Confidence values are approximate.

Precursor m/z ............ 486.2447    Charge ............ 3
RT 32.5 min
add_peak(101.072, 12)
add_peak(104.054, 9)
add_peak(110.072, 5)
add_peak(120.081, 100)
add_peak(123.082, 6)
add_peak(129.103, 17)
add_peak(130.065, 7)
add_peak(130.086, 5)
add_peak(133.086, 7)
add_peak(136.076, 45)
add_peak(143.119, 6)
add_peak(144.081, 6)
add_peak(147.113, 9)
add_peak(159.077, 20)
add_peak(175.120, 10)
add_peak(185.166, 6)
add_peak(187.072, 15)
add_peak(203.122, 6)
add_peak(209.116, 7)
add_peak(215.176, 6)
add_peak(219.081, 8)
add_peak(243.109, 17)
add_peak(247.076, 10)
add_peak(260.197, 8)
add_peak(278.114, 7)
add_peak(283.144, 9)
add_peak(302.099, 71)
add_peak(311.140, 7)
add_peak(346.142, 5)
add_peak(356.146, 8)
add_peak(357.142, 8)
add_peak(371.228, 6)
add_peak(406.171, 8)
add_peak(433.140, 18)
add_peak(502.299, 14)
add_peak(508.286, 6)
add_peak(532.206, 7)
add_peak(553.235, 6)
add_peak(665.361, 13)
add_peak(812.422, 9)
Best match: DADMVIFYNQIK
Conf.: 0.99
Mods: none
Calculated mass: 1455.7068 Da
Matched intensity: 82%
Taxon: Nitrospira moscoviensis
Order taken from the database: D1-A2, N9-Q10
Fragment assignments:
| m/z | ion |
|---|---|
| 101.072 | Q immonium |
| 104.054 | M immonium |
| 120.081 | F immonium |
| 129.103 | y1-H2O |
| 130.086 | y1-NH3 |
| 136.076 | Y immonium |
| 147.113 | y1 |
| 159.077 | a2 |
| 187.072 | b2 |
| 219.081 | internal DM-CO |
| 243.109 | internal NQ |
| 247.076 | internal DM |
| 260.197 | y2 |
| 278.114 | internal YN |
| 283.144 | internal FY-CO |
| 302.099 | b3 |
| 311.140 | internal FY |
| 346.142 | internal DMV |
| 371.228 | y3-NH3 |
| 406.171 | internal YNQ |
| 433.140 | b4 |
| 502.299 | y4 |
| 532.206 | b5 |
| 665.361 | y5 |
| 812.422 | y6 |

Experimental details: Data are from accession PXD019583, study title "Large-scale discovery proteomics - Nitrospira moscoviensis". Sample organism: Nitrospira moscoviensis. Recorded for this sample: strain: M-1; genome: NZ_CP011801.1; material: cells; medium: NOB mineral salts medium with nitrite; setting: membrane bioreactor, steady state; extract: membrane protein fraction (DDM solubilised). Proteins were cut into peptides with trypsin. Analysis was carried out on Q Exactive.